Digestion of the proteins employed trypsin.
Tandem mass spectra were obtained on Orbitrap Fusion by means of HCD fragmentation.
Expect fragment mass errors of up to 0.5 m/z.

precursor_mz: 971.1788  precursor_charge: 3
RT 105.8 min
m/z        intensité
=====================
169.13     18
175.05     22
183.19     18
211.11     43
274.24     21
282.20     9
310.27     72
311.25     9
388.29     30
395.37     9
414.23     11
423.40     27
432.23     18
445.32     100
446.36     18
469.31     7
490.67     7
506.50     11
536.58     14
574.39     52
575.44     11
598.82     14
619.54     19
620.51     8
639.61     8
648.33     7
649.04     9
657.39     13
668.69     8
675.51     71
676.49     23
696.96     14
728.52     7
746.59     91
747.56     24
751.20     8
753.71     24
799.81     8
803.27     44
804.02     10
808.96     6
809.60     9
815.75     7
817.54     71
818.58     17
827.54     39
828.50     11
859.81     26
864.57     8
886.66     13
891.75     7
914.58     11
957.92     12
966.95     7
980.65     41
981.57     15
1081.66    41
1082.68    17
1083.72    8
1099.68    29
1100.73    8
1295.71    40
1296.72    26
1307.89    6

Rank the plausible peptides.
* AASSDPQGLSGQPVPLVLITYAATEGNVR (99%)

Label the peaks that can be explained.
274.24: y2, 388.29: y3, 445.32: y4, 574.39: y5, 675.51: y6, 746.59: y7, 817.54: y8, 980.65: y9, 1081.66: y10, 1307.89: y12, 808.96: y15²⁺, 432.23: b5, 657.39: b7, 827.54: b9, 914.58: b10, 1295.71: b14, 648.33: b14²⁺, 696.96: b15²⁺, 753.71: b16²⁺, 803.27: b17²⁺, 859.81: b18²⁺, 966.95: b20²⁺, 728.52: y7-H2O, 414.23: b5-H2O, 639.61: b14-H2O²⁺, 1099.68: b12 or y21²⁺, 446.36: y4+i, 575.44: y5+i, 676.49: y6+i, 747.56: y7+i, 818.58: y8+i, 828.50: b9+i, 981.57: y9+i, 1082.68: y10+i, 1296.72: b14+i

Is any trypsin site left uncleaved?
There are none.

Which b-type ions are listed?
b5, b7, b9, b10, b14, b15, b16, b17, b18 and b20.